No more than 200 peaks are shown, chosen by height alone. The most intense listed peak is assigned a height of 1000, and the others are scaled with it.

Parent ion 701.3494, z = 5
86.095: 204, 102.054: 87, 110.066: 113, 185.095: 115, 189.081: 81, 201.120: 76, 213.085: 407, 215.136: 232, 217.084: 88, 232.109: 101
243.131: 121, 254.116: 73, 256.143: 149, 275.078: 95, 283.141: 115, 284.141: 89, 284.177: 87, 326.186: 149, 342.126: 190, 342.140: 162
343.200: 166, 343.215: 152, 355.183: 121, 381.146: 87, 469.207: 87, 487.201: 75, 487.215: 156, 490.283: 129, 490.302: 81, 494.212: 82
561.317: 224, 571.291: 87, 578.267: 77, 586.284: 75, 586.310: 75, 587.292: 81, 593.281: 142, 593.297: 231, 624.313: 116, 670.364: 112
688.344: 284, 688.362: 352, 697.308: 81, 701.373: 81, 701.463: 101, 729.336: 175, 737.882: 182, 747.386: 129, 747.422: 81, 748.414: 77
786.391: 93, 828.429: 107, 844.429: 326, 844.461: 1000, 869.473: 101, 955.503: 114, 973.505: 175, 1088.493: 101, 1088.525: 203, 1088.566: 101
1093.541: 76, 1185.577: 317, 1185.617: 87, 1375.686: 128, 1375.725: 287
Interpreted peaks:
86.095 → immonium L/I
102.054 → immonium E
215.136 → a2
243.131 → b2
284.177 → y2
571.291 → y4
670.364 → y5
688.344 → y12²⁺
729.336 → b7
737.882 → y13²⁺
828.429 → b8
869.473 → y7
1093.541 → y9
1375.686 → y12
Proposed sequence: IEPSSSQVAEGQTLDLNC[Carbamidomethyl]VVPGQSHAQVTWHK (confidence 90%)
Modifications: carbamidomethylation on C18
Elemental formula: C150H236N44O51S
Theoretical neutral mass: 3501.6947 Da
Mass error: +4.5 ppm
Intensity explained: 20%
From protein: Basement membrane-specific heparan sulfate proteoglycan core protein (HSPG2, P98160)
Measured neutral mass: 3501.711 Da

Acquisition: The biological material was derived from Homo sapiens. Sample details: strain: TIG-120; material: dermal fibroblast cells. Digestion of the proteins employed trypsin. Which instrument? TripleTOF 5600.